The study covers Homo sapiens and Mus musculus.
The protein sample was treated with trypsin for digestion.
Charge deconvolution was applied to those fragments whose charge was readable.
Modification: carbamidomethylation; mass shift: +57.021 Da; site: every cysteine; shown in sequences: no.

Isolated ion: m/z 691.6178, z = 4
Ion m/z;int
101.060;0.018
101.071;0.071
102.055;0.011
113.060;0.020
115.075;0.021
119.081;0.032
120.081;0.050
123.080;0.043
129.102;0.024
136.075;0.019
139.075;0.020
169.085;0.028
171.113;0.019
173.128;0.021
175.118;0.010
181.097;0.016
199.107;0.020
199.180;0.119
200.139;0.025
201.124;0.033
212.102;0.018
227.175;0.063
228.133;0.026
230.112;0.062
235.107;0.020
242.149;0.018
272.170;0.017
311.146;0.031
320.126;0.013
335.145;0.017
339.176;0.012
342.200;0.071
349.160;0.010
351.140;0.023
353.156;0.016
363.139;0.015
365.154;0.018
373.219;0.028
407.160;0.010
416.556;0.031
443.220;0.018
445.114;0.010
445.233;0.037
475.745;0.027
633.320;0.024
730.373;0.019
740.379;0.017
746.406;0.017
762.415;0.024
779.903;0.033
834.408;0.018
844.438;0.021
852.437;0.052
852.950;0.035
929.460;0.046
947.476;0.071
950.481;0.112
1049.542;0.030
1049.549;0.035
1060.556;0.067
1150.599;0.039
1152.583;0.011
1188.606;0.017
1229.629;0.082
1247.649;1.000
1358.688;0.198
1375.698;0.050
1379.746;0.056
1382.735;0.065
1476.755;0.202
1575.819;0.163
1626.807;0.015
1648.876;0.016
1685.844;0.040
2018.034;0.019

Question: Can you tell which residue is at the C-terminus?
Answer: Arginine [R].

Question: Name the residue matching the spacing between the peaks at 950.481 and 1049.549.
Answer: It works out to 99.068, which fits valine (V) (residue mass 99.068).

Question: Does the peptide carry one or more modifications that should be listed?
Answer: Negative.

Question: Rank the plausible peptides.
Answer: LLDFGSLSNLQVTQPTVGMNFKTPR
Est. probability: 0.99
Alternatives: none close

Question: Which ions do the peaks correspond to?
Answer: 101.07 [imm Q]; 120.08 [imm F]; 171.11 [int. PT-CO]; 173.13 [int. SL-CO]; 175.12 [y1]; 181.10 [int. PT-H2O]; 199.11 [int. PT]; 199.18 [a2]; 200.14 [int. NL-CO]; 201.12 [int. SL]; 212.10 [int. TQ-H2O]; 227.18 [b2]; 228.13 [int. NL]; 230.11 [int. TQ]; 242.15 [int. LQ]; 272.17 [y2]; 342.20 [b3]; 373.22 [y3]; 416.56 [y11³⁺]; 443.22 [int. SNLQ]; 475.75 [y8²⁺]; 633.32 [b6]; 730.37 [y13-NH3²⁺]; 746.41 [b7]; 762.42 [y6]; 779.90 [y14-NH3²⁺]; 852.44 [y15²⁺]; 929.46 [b9-H2O]; 947.48 [b9]; 950.48 [y8]; 1049.55 [y9]; 1060.56 [b10]; 1150.60 [y10]; 1229.63 [y11-H2O]; 1247.65 [y11]; 1358.69 [y12-NH3]; 1375.70 [y12]; 1476.76 [y13]; 1575.82 [y14]; 2018.03 [y18]

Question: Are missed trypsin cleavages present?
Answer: 1: after K22.

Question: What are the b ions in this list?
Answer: b2, b3, b6, b7, b9 and b10.

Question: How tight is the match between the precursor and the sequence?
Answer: Theoretical m/z = 691.6179, thus error = -0.2 ppm.

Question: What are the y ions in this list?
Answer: y1, y2, y3, y6, y8, y9, y10, y11, y12, y13, y14, y15 and y18.